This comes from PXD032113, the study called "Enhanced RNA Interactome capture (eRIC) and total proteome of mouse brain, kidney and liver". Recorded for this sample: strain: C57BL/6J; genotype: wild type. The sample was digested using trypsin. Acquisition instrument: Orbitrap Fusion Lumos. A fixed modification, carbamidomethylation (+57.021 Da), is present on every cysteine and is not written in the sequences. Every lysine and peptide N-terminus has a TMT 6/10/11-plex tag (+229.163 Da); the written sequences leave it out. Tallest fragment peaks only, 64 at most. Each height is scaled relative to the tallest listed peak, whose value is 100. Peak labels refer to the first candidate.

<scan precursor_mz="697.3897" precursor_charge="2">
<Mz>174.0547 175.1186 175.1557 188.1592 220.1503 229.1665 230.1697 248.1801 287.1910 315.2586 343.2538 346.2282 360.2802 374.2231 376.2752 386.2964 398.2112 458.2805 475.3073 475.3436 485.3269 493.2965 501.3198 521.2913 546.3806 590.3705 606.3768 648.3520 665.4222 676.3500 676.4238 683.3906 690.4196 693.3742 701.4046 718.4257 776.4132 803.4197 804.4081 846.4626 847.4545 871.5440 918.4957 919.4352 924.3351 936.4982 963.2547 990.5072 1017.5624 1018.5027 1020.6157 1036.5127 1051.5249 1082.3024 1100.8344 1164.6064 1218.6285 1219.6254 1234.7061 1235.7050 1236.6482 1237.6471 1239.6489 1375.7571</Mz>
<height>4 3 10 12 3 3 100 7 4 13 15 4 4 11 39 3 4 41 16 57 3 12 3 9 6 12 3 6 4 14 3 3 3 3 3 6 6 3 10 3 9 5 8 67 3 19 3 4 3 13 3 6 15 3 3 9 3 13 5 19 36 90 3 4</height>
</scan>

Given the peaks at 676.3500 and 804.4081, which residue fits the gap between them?
A gap of 128.0581 fits glutamine (Q), residue mass 128.0586.

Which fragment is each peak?
376.2752: y1
475.3436: y2
590.3705: y3
718.4257: y4
936.4982: y5
1051.5249: y6
343.2538: b1
458.2805: b2
676.3500: b3
804.4081: b4
919.4352: b5
1018.5027: b6
701.4046: y4-NH3
918.4957: y5-H2O
315.2586: a1
648.3520: a3
776.4132: a4
990.5072: a6
230.1697: cleaved tag

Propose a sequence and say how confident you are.
LDW[+31.9898]QDVK, probability 0.90

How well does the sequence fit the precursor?
We calculate m/z 697.3900, so the error is -0.5 ppm.

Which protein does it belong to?
Small ribosomal subunit protein uS5m (Mrps5, Q99N87), residues 408 to 414.

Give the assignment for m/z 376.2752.
The peak at m/z 376.2752 belongs to y1, i.e. the last residue (K), charge 1+.

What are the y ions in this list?
y1, y2, y3, y4, y5 and y6.